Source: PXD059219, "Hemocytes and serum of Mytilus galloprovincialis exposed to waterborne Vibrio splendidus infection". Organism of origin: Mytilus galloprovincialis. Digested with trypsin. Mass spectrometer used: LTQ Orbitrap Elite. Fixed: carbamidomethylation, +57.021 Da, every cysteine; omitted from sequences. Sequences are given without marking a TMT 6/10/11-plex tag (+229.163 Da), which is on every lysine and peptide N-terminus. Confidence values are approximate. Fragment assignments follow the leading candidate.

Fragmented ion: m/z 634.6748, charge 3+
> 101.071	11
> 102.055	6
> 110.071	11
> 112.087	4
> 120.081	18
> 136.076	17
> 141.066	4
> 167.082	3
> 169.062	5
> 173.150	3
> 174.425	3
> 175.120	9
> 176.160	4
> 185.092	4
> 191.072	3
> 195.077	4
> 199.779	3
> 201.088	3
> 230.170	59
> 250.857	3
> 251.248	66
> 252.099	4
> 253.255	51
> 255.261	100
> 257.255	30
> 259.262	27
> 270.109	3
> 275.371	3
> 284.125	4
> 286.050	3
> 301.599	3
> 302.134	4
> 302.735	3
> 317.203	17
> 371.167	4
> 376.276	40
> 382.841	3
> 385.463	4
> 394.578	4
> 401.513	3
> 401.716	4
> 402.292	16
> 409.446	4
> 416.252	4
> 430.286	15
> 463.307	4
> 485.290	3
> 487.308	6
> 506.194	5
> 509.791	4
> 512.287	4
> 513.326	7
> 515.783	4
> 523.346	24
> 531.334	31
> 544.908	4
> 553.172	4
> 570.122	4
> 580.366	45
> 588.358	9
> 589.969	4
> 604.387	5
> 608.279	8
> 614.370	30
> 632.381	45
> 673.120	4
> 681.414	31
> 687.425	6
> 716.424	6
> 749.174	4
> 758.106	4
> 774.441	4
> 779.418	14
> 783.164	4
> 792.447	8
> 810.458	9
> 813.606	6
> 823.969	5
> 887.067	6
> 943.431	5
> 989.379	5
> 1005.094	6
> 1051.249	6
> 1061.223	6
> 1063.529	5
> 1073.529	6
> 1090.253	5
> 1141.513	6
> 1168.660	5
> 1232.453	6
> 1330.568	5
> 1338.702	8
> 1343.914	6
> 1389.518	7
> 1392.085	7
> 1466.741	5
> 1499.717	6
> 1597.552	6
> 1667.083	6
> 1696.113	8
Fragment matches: y1 +K (376.28) | y2 +F (523.35) | y3 +G (580.37) | y4 +T (681.41) | y5 +E (810.46) | b1 +S (317.20) | b2 +I (430.29) | b3 +T (531.33) | b4 +T (632.38) | b5 +M[Oxidation] (779.42) | y5-H2O (792.45) | b3-H2O (513.33) | b4-H2O (614.37) | a2 (402.29) | a4 (604.39) | int. AET-H2O (284.13) | int. AET (302.13) | Imm-Q (101.07) | Imm-E (102.06) | Imm-F (120.08) | cleaved tag (230.17)
Peptide matches:
- SITTM[Oxidation]QGGAETGFK: 99%
Mods: oxidation on M5; Molecular formula: C76[13C]8H138N18[15N]2O27S; Calculated mass: 1900.9970 Da; Precursor error: +2.9 ppm; Intensity explained: 40%; Bond coverage: 10 of 13; From protein: Actin-modulator (MGAL_10B082711, A0A8B6HGI4); Position in protein: 145-158; Organism: Mytilus galloprovincialis